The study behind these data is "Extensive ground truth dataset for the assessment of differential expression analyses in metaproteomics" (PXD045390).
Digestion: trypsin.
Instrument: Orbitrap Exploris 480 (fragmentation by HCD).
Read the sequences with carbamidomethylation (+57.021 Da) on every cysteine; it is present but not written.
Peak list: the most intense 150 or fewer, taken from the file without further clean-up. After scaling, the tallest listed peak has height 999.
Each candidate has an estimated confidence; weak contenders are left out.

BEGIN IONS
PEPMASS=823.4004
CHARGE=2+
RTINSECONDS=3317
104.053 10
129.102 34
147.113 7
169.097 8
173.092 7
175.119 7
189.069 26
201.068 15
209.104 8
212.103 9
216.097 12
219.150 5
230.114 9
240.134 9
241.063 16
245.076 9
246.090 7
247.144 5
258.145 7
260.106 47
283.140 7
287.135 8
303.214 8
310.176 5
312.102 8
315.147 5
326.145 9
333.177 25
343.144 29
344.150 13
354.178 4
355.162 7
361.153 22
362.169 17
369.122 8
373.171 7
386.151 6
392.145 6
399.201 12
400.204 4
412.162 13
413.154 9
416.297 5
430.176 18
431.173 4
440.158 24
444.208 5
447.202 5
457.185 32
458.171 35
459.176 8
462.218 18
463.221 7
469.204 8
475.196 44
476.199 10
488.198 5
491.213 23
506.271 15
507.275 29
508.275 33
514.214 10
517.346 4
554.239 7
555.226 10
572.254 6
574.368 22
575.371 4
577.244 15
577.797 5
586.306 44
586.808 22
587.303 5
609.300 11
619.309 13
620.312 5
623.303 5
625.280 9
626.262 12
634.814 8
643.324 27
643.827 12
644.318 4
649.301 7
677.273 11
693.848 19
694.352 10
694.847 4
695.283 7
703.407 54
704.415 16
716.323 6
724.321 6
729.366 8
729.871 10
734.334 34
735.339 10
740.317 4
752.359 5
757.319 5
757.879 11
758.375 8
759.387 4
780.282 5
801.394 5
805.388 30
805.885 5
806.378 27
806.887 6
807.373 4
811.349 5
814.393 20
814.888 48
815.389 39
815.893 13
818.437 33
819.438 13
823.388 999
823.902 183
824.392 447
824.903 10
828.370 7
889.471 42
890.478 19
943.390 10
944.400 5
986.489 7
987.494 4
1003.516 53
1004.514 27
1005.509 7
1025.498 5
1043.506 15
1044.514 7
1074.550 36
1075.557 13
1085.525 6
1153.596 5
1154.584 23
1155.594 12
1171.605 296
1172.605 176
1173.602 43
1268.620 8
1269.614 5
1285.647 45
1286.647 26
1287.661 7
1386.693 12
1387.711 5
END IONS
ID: MGATNPANADEGTIRK, 99%
Molecular formula: C66H112N22O25S
Error: -1.7 ppm
Share of listed intensity explained: 43%
Bond coverage: 15 of 15
Precursor neutral mass: 1644.786 Da
Cleavage: one end was not made by the enzyme
Order taken from the database: none
Explained peaks: 104.053 -> imm M, 129.102 -> y1-18, 147.113 -> y1, 169.097 -> int(PA), 173.092 -> int(AT), 189.069 -> b2, 212.103 -> int(NP), 216.097 -> int(TN), 230.114 -> int(GAT), 245.076 -> int(DE), 260.106 -> b3, 283.140 -> int(NPA), 287.135 -> int(ATN), 303.214 -> y2, 343.144 -> b4-18, 344.150 -> b4-18 isotope, 354.178 -> int(PANA), 361.153 -> b4, 416.297 -> y3, 447.202 -> a5, 457.185 -> b5-18, 458.171 -> b5-17, 459.176 -> b5-17 isotope, 469.204 -> int(PANAD), 475.196 -> b5, 476.199 -> b5 isotope, 517.346 -> y4, 554.239 -> b6-18, 555.226 -> b6-17, 572.254 -> b6, 574.368 -> y5, 575.371 -> y5 isotope, 577.797 -> y11-17(2+), 586.306 -> y11(2+), 586.808 -> y11(2+) isotope, 625.280 -> b7-18, 626.262 -> b7-17, 634.814 -> y12-17(2+), 643.324 -> y12(2+), 643.827 -> y12(2+) isotope, 693.848 -> y13(2+), 694.352 -> y13(2+) isotope, 694.847 -> y13(2+) 2nd isotope, 703.407 -> y6, 704.415 -> y6 isotope, 729.366 -> y14(2+), 729.871 -> y14(2+) isotope, 757.879 -> y15(2+), 758.375 -> y15(2+) isotope, 814.393 -> precursor-18(2+), 814.888 -> precursor-17(2+), 815.389 -> precursor-17(2+) isotope, 815.893 -> precursor-17(2+) 2nd isotope, 818.437 -> y7, 819.438 -> y7 isotope, 828.370 -> b9, 889.471 -> y8, 890.478 -> y8 isotope, 943.390 -> b10, 944.400 -> b10 isotope, 986.489 -> y9-17, 987.494 -> y9-17 isotope, 1003.516 -> y9, 1004.514 -> y9 isotope, 1005.509 -> y9 2nd isotope, 1074.550 -> y10, 1075.557 -> y10 isotope, 1153.596 -> y11-18, 1154.584 -> y11-17, 1155.594 -> y11-17 isotope, 1171.605 -> y11, 1172.605 -> y11 isotope, 1173.602 -> y11 2nd isotope, 1268.620 -> y12-17, 1269.614 -> y12-17 isotope, 1285.647 -> y12, 1286.647 -> y12 isotope, 1386.693 -> y13